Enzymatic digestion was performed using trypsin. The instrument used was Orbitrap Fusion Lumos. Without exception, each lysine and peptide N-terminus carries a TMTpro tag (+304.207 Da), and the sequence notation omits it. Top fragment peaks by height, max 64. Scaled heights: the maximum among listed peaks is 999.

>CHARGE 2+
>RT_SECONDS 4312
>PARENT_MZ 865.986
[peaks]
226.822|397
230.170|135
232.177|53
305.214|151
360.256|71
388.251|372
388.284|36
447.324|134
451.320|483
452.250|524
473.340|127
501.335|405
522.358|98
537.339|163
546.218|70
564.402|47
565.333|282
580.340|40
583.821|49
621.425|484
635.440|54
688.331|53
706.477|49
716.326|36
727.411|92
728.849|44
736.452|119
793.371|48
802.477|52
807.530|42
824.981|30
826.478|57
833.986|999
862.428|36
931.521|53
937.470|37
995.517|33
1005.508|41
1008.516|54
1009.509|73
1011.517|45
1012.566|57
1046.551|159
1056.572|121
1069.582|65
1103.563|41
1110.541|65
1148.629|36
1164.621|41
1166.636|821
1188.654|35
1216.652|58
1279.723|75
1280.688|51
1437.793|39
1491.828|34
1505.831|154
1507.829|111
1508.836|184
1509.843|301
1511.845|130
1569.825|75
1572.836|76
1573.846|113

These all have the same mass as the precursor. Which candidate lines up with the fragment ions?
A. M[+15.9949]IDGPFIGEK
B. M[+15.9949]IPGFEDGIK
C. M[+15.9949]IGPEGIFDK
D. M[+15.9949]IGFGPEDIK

B - M[+15.9949]IPGFEDGIK. Match counts for b and y ions: 6 for A, 13 for B, 7 for C and 7 for D.

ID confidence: high, 99%
Annotated peaks:
m/z 305.214: tag ion
m/z 451.320: y1
m/z 452.250: b1
m/z 501.335: b2-CH4SO
m/z 537.339: a2
m/z 546.218: internal PGFED
m/z 564.402: y2
m/z 565.333: b2
m/z 583.821: y8^2
m/z 621.425: y3
m/z 736.452: y4
m/z 802.477: b5-CH4SO
m/z 833.986: precursor-CH4SO^2
m/z 931.521: b6-CH4SO
m/z 995.517: b6
m/z 1012.566: y6
m/z 1046.551: b7-CH4SO
m/z 1069.582: y7
m/z 1103.563: b8-CH4SO
m/z 1110.541: b7
m/z 1148.629: y8-H2O
m/z 1166.636: y8
m/z 1216.652: b9-CH4SO
m/z 1279.723: y9